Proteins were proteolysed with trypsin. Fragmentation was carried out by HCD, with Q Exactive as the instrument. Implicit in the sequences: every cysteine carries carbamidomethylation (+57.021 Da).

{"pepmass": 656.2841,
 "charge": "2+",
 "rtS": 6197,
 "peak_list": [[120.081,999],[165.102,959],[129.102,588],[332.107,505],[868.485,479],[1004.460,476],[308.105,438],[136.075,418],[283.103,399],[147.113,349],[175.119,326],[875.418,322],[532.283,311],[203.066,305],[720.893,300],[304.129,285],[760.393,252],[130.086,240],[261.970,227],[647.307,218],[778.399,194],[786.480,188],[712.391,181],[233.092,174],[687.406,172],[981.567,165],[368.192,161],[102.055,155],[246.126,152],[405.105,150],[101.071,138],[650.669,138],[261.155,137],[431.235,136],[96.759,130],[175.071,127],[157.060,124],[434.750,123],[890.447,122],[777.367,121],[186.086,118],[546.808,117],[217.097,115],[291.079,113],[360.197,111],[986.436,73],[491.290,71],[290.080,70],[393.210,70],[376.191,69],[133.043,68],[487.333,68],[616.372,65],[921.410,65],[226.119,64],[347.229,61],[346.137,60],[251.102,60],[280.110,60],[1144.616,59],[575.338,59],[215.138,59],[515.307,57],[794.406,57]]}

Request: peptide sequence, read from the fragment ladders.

Converting the precursor at m/z 656.2841 (2+) to neutral mass gives 1310.554 Da.

y series, reading in from the C-terminus, initial value water plus a proton (19.018):
y1 175.119: +156.101 = R
y3 360.197: +185.078 = a gap that could be A + N, or G + Q
y4 431.235: +71.038 = A
y5 532.283: +101.048 = T
y6 647.307: +115.024 = D
y7 760.393: +113.086 = L/I
y8 875.418: +115.025 = D
y9 1004.460: +129.042 = E
Last y ion to whole peptide (MH+): 307.10 = a gap that could be C(+57.02) + F

That gives [gap 307.10]EDLDTA[gap 185.078]R; these steps do not settle the rest. I and L are not distinguished.

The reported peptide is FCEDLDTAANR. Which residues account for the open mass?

Gap 307.10 -> FC(cam) (307.099)
Gap 185.078 -> AN (185.080)
Calculated mass 1310.556 Da; observed 1310.554 Da.

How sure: very strong
Marked peaks: 175.119 (y1), 360.197 (y3), 431.235 (y4), 532.283 (y5), 647.307 (y6), 760.393 (y7), 875.418 (y8), 1004.460 (y9), 308.105 (b2), 280.110 (a2), 405.105 (int. CED), 102.055 (imm(E)), 120.081 (imm(F)), 133.043 (imm(C(cam)))